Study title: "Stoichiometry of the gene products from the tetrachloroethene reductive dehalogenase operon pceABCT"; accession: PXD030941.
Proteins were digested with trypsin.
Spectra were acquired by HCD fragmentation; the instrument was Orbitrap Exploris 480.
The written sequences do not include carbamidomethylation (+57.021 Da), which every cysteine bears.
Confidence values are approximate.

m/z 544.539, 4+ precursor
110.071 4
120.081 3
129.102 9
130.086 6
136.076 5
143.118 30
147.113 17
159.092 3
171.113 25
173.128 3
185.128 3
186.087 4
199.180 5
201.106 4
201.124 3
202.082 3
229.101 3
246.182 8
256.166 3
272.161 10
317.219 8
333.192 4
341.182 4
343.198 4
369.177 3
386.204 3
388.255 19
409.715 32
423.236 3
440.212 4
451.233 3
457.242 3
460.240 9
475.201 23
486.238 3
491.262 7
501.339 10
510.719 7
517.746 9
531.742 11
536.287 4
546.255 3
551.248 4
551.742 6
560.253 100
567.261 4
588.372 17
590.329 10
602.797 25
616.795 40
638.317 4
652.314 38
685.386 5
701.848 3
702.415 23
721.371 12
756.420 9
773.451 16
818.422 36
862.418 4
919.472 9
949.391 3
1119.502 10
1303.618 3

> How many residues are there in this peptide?
The peptide is 21 residues long.

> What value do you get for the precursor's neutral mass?
The m/z less the proton mass (1.00728), all multiplied by 4, is 2174.127 Da.

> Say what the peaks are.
{"immonium H": 110.071, "y(1)-H2O": 129.102, "y(1)-NH3": 130.086, "LG-CO internal": 143.118, "y(1)": 147.113, "LG internal": 171.113, "SL-CO internal": 173.128, "LA internal": 185.128, "AN internal": 186.087, "SL internal": 201.124, "NS internal": 202.082, "y(2)": 246.182, "LAA internal": 256.166, "SLA internal": 272.161, "y(3)": 317.219, "y(7)-NH3++": 343.198, "ANSL internal": 386.204, "y(4)": 388.255, "b(4)": 423.236, "b(8)++": 475.201, "y(5)": 501.339, "b(9)++": 531.742, "b(10)-H2O++": 551.248, "b(10)-NH3++": 551.742, "b(10)++": 560.253, "y(6)": 588.372, "b(11)++": 616.795, "b(12)++": 652.314, "y(7)-NH3": 685.386, "b(13)++": 701.848, "y(7)": 702.415, "y(8)-NH3": 756.420, "y(8)": 773.451, "b(8)": 949.391, "b(10)": 1119.502, "b(12)": 1303.618}

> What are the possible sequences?
VSVHCHNDLGLAVANSLAAVK
ID confidence: confident
Close rivals: none found

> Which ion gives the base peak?
The peak at m/z 560.253 is the ion b(10)++, which here means the first 10 residues (VSVHCHNDLG), charge 2+.

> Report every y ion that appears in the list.
y1, y2, y3, y4, y5, y6, y7 and y8.

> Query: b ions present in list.
b4, b8, b9, b10, b11, b12 and b13.